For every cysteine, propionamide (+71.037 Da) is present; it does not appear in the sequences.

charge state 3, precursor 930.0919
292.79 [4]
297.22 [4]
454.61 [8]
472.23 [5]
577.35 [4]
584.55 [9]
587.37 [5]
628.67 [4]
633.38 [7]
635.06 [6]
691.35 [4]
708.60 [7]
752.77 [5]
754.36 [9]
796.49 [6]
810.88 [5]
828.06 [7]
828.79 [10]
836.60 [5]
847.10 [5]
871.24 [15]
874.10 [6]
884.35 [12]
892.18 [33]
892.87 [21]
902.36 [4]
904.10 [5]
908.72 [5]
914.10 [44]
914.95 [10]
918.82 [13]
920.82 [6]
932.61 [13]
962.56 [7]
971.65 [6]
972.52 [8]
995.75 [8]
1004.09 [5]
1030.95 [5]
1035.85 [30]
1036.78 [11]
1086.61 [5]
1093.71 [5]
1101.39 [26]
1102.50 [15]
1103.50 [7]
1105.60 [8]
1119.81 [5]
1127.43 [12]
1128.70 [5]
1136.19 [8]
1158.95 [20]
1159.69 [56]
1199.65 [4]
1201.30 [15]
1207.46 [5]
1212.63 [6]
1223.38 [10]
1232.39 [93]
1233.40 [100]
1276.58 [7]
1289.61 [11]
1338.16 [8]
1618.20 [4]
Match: GGPIFDMEDGDM[Oxidation]EIGMGIHGEPGVRR
Confidence: 85%
Also possible: GGPIFDMEDGDMEIGM[Oxidation]GIHGEPGVRR (confidence 5%)
Same sequence; the site is what is uncertain.
PTMs: oxidation on M12 | Chemical formula: C116H182N34O40S3 | Intensity explained: 38% | Backbone bonds with an ion: 11 of 25 | Species: Eubacterium maltosivorans
Assigned peaks, assuming the first:
y22++: 1232.39
y17++: 914.10
y24+++: 892.18
y19++: 1035.85
y20++: 1101.39
y21++: 1158.95
b18-H2O++: 932.61
y5: 584.55
y14++: 754.36
y12++: 633.38
y15++: 828.06
y18++: 971.65
b5: 472.23
b6: 587.37
y5++: 292.79
a4: 297.22

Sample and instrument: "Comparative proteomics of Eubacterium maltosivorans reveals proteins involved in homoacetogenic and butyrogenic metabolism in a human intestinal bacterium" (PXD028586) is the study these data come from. The biological source of the sample is Eubacterium maltosivorans. Cells harvested at late exponential phase; in-stage-tip preparation with DTT reduction, acrylamide alkylation, on-tip trypsin digestion on C18 membranes; nanoLC-MS/MS on an LTQ-Orbitrap XL. The enzyme used for digestion was trypsin. Fragmentation method: CID. Low-resolution MS/MS; allow 0.5 m/z on fragment masses.